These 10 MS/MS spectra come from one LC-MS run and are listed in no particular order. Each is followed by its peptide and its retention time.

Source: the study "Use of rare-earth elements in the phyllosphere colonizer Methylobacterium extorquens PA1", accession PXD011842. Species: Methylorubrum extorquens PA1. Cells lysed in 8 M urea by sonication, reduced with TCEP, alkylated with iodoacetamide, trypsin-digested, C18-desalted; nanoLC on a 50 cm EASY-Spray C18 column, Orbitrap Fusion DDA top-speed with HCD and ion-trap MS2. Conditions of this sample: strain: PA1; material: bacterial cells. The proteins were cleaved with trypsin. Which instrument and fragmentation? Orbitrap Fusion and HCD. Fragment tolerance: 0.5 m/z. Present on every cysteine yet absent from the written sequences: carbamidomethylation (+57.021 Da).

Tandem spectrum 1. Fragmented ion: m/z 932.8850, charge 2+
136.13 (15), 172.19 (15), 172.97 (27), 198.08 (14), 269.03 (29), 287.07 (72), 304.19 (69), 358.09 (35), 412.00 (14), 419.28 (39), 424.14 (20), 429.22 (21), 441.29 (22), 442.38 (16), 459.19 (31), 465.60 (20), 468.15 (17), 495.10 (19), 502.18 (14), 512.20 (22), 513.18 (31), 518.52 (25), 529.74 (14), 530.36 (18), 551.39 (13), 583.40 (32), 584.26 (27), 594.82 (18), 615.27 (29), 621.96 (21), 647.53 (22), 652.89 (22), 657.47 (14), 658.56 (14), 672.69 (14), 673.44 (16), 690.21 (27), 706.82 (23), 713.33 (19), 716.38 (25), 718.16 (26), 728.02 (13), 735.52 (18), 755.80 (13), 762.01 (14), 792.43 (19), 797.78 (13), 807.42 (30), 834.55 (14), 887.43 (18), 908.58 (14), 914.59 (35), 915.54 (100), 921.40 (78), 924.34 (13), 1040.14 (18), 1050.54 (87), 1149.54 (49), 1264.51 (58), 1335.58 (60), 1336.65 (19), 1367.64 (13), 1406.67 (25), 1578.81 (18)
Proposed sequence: TANGDAADVENCEVDER (0.99)
Peak assignments:
| m/z | ion |
|---|---|
| 304.19 | y2 |
| 419.28 | y3 |
| 807.42 | y6 |
| 921.40 | y7 |
| 1050.54 | y8 |
| 1149.54 | y9 |
| 1264.51 | y10 |
| 1335.58 | y11 |
| 1406.67 | y12 |
| 1578.81 | y14 |
| 287.07 | b3 |
| 459.19 | b5 |
| 530.36 | b6 |
| 716.38 | b8 |
| 441.29 | b5-H2O |
| 512.20 | b6-H2O |
| 513.18 | b6-NH3 |
| 583.40 | b7-H2O |
| 502.18 | a6 |
| 1336.65 | y11 13C |
Elution time: 31.7 minutes

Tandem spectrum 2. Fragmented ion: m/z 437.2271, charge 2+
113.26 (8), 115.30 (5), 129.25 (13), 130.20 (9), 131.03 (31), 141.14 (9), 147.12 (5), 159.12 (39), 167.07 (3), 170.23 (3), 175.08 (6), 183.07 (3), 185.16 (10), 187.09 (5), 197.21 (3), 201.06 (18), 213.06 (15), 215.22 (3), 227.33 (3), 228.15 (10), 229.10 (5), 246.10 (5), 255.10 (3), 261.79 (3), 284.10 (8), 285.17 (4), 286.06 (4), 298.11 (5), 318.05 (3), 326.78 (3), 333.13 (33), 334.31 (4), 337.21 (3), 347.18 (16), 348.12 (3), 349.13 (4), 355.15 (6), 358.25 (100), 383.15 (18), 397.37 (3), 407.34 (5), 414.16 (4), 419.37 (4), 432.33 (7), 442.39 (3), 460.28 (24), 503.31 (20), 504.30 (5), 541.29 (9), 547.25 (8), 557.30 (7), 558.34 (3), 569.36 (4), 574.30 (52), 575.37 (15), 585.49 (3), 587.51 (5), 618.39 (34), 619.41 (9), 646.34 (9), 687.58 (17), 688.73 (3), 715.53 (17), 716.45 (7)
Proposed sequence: ASPDAVWK (0.99)
Peak assignments:
| m/z | ion |
|---|---|
| 147.12 | y1 |
| 333.13 | y2 |
| 432.33 | y3 |
| 503.31 | y4 |
| 618.39 | y5 |
| 715.53 | y6 |
| 358.25 | y6²⁺ |
| 541.29 | b6 |
| 141.14 | b2-H2O |
| 131.03 | a2 |
| 228.15 | a3 |
| 504.30 | y4 13C |
| 619.41 | y5 13C |
| 716.45 | y6 13C |
Elution time: 31.6 minutes

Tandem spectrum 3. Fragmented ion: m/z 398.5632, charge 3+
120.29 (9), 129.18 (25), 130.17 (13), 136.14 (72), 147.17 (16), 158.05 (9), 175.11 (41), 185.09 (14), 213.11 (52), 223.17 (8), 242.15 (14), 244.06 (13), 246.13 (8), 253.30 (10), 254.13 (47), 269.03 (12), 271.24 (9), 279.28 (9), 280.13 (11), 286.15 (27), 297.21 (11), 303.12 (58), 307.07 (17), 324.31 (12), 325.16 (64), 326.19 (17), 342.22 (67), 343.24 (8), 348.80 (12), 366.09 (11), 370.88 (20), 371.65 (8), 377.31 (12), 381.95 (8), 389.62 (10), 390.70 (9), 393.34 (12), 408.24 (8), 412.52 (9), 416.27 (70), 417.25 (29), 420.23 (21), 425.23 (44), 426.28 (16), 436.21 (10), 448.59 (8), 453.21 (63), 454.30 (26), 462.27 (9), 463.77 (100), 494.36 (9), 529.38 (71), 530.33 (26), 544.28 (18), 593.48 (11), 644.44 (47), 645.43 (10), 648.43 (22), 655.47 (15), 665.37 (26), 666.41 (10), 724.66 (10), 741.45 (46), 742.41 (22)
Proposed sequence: RPAQPDLIQR (0.99)
Peak assignments:
| m/z | ion |
|---|---|
| 175.11 | y1 |
| 303.12 | y2 |
| 416.27 | y3 |
| 529.38 | y4 |
| 644.44 | y5 |
| 741.45 | y6 |
| 254.13 | b2 |
| 325.16 | b3 |
| 453.21 | b4 |
| 665.37 | b6 |
| 389.62 | b7²⁺ |
| 158.05 | y1-NH3 |
| 286.15 | y2-NH3 |
| 436.21 | b4-NH3 |
| 297.21 | a3 |
| 454.30 | b4 13C |
| 530.33 | y4 13C |
| 645.43 | y5 13C |
| 666.41 | b6 13C |
| 742.41 | y6 13C |
Elution time: 22.9 minutes

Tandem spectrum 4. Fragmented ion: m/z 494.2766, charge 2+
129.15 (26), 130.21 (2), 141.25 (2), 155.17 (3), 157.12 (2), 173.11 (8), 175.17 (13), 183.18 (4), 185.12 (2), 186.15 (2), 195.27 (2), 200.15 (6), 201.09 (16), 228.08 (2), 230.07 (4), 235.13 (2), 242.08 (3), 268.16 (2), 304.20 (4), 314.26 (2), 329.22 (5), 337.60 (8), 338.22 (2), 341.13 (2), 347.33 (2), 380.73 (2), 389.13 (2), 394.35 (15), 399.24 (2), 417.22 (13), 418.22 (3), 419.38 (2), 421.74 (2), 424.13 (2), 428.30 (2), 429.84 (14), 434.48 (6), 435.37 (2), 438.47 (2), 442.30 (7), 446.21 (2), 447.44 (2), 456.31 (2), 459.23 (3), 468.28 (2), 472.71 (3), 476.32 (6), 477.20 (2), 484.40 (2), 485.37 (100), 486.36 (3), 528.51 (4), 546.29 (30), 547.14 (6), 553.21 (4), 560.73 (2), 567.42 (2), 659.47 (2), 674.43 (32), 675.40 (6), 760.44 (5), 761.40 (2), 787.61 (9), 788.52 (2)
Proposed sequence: EAIKEIER (0.99)
Peak assignments:
| m/z | ion |
|---|---|
| 175.17 | y1 |
| 304.20 | y2 |
| 417.22 | y3 |
| 546.29 | y4 |
| 674.43 | y5 |
| 337.60 | y5²⁺ |
| 787.61 | y6 |
| 394.35 | y6²⁺ |
| 429.84 | y7²⁺ |
| 201.09 | b2 |
| 314.26 | b3 |
| 442.30 | b4 |
| 157.12 | y1-H2O |
| 183.18 | b2-H2O |
| 173.11 | a2 |
| 485.37 | precursor-H2O²⁺ |
| 418.22 | y3 13C |
| 547.14 | y4 13C |
| 675.40 | y5 13C |
| 788.52 | y6 13C |
Elution time: 16.4 minutes

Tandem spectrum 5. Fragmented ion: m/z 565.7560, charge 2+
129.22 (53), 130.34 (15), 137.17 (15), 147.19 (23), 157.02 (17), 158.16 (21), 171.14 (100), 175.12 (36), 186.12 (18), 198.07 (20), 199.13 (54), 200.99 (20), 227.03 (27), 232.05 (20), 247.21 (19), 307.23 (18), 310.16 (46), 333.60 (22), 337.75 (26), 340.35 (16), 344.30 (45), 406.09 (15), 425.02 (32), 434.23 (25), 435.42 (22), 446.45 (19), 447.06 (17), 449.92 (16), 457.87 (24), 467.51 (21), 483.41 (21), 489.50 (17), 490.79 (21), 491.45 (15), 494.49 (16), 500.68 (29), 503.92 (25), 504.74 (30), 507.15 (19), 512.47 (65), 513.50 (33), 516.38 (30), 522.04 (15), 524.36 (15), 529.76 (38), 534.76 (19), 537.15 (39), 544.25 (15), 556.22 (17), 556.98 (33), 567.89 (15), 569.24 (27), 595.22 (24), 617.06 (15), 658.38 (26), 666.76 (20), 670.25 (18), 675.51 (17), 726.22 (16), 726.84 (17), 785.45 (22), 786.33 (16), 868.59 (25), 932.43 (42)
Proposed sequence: VVM(ox)TDGSDYK (0.99)
Peak assignments:
| m/z | ion |
|---|---|
| 147.19 | y1 |
| 310.16 | y2 |
| 425.02 | y3 |
| 569.24 | y5 |
| 785.45 | y7 |
| 932.43 | y8 |
| 516.38 | y9²⁺ |
| 199.13 | b2 |
| 544.25 | b5-H2O |
| 171.14 | a2 |
| 556.98 | precursor-H2O²⁺ |
Elution time: 25.6 minutes

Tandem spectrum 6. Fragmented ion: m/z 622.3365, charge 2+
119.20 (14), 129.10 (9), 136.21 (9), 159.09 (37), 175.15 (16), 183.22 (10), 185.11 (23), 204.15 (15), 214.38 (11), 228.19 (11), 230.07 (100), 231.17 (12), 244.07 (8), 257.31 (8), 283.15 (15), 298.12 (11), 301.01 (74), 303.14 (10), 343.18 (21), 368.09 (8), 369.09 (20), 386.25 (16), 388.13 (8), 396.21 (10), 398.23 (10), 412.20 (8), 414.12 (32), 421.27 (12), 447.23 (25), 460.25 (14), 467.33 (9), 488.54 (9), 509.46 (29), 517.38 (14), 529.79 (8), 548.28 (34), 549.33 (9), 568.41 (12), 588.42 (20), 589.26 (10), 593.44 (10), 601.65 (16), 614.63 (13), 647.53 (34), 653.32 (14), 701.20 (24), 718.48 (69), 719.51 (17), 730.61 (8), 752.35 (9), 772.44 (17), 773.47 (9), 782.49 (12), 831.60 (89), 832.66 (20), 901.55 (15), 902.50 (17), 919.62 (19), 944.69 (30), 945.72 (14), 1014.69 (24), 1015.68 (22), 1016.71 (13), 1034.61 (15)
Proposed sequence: TQLEALAENVR (0.99)
Peak assignments:
| m/z | ion |
|---|---|
| 175.15 | y1 |
| 388.13 | y3 |
| 517.38 | y4 |
| 588.42 | y5 |
| 772.44 | y7 |
| 901.55 | y8 |
| 1014.69 | y9 |
| 230.07 | b2 |
| 343.18 | b3 |
| 773.47 | y7 13C |
Elution time: 51.0 minutes

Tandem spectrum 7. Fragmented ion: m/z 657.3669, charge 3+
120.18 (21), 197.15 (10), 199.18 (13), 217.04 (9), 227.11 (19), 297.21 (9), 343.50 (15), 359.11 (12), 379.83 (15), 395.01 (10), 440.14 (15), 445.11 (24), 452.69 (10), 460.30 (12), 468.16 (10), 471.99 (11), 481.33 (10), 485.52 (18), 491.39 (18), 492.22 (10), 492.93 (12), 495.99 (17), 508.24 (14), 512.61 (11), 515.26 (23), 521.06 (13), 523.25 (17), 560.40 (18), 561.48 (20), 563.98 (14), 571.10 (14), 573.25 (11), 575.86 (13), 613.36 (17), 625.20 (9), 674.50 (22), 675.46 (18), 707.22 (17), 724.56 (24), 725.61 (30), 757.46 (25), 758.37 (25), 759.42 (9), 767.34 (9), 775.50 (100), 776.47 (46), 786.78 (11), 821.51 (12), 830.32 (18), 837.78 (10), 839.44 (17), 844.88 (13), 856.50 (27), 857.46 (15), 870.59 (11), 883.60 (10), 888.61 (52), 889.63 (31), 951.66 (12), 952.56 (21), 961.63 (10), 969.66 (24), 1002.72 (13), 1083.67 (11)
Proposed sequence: LDINTEGLLLLTNDGGLAK (0.99)
Peak assignments:
| m/z | ion |
|---|---|
| 560.40 | y6 |
| 674.50 | y7 |
| 775.50 | y8 |
| 888.61 | y9 |
| 445.11 | y9²⁺ |
| 856.50 | b8 |
| 969.66 | b9 |
| 485.52 | b9²⁺ |
| 757.46 | y8-H2O |
| 951.66 | b9-H2O |
| 758.37 | y15²⁺ or y8-NH3 |
| 776.47 | y8 13C |
| 857.46 | b8 13C |
| 889.63 | y9 13C |
Elution time: 98.9 minutes

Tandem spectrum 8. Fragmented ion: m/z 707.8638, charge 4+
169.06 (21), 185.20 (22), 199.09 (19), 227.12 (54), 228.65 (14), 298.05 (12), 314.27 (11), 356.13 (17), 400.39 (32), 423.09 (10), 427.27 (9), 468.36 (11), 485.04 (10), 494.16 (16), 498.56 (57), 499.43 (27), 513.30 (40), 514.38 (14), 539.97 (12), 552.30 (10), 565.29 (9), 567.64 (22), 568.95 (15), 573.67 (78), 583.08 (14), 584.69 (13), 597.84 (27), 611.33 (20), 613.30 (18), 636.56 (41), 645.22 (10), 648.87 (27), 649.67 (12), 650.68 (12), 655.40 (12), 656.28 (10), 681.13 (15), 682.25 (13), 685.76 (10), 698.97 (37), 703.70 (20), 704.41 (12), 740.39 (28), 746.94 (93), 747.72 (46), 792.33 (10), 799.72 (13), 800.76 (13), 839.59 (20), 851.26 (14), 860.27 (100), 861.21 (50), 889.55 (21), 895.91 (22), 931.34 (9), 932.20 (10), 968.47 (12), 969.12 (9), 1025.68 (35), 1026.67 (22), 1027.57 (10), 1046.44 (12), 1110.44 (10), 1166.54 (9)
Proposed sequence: IAEPEAEVEAAPEPVAAEPEPAAEKKR (0.99)
Peak assignments:
| m/z | ion |
|---|---|
| 400.39 | y7²⁺ |
| 1025.68 | y9 |
| 513.30 | y9²⁺ |
| 648.87 | y12²⁺ |
| 746.94 | y14²⁺ |
| 498.56 | y14³⁺ |
| 860.27 | y16²⁺ |
| 573.67 | y16³⁺ |
| 931.34 | y18²⁺ |
| 185.20 | b2 |
| 314.27 | b3 |
| 611.33 | b6 |
| 740.39 | b7 |
| 968.47 | b9 |
| 839.59 | b8 or y24³⁺ |
| 703.70 | precursor-H2O⁴⁺ |
| 1026.67 | y9 13C |
Elution time: 44.4 minutes

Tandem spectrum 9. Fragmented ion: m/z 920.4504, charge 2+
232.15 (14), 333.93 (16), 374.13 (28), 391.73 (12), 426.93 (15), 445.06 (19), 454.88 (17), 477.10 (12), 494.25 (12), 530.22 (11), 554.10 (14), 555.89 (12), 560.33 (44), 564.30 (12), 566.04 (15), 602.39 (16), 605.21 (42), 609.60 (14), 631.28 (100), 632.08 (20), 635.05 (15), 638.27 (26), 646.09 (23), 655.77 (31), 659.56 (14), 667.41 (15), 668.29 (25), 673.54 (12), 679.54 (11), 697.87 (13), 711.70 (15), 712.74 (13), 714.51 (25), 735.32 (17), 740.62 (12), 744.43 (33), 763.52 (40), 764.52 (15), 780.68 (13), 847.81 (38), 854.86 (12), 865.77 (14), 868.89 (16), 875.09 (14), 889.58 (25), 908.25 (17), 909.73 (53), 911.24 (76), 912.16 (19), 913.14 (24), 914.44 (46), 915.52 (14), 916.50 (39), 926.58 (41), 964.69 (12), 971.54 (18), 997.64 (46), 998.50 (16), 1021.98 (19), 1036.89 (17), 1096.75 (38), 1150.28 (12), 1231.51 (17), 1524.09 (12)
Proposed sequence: (pyro)-QDFADALVAYGTPYLGR (0.99)
Peak assignments:
| m/z | ion |
|---|---|
| 232.15 | y2 |
| 763.52 | y7 |
| 926.58 | y8 |
| 997.64 | y9 |
| 1096.75 | y10 |
| 374.13 | b3 |
| 445.06 | b4 |
| 560.33 | b5 |
| 631.28 | b6 |
| 744.43 | b7 |
| 914.44 | b9 |
| 605.21 | y5 or y11²⁺ |
| 911.24 | precursor-H2O²⁺ |
| 632.08 | b6 13C |
| 764.52 | y7 13C |
| 915.52 | b9 13C |
| 998.50 | y9 13C |
Elution time: 109.5 minutes

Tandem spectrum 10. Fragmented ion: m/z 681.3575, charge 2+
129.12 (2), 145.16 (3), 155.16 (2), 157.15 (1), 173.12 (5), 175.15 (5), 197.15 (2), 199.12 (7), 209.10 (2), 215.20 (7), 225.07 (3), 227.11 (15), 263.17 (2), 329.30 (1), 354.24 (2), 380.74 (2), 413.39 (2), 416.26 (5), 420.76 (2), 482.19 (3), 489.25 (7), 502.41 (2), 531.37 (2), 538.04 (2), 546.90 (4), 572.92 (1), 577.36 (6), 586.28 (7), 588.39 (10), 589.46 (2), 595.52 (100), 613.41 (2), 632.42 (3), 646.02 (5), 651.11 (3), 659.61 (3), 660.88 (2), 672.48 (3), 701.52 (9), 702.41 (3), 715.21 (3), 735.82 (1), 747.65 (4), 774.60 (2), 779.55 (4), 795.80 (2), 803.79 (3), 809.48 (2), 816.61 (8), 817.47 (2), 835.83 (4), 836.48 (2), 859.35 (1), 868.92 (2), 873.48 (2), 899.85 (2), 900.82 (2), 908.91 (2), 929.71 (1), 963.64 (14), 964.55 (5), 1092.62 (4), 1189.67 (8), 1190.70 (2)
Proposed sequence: ATPEFDLGDIKR (0.99)
Peak assignments:
| m/z | ion |
|---|---|
| 175.15 | y1 |
| 416.26 | y3 |
| 531.37 | y4 |
| 588.39 | y5 |
| 701.52 | y6 |
| 816.61 | y7 |
| 963.64 | y8 |
| 1092.62 | y9 |
| 546.90 | y9²⁺ |
| 1189.67 | y10 |
| 595.52 | y10²⁺ |
| 646.02 | y11²⁺ |
| 173.12 | b2 |
| 155.16 | b2-H2O |
| 145.16 | a2 |
| 672.48 | precursor-H2O²⁺ |
| 589.46 | y5 13C |
| 702.41 | y6 13C |
| 817.47 | y7 13C |
| 964.55 | y8 13C |
| 1190.70 | y10 13C |
Elution time: 51.3 minutes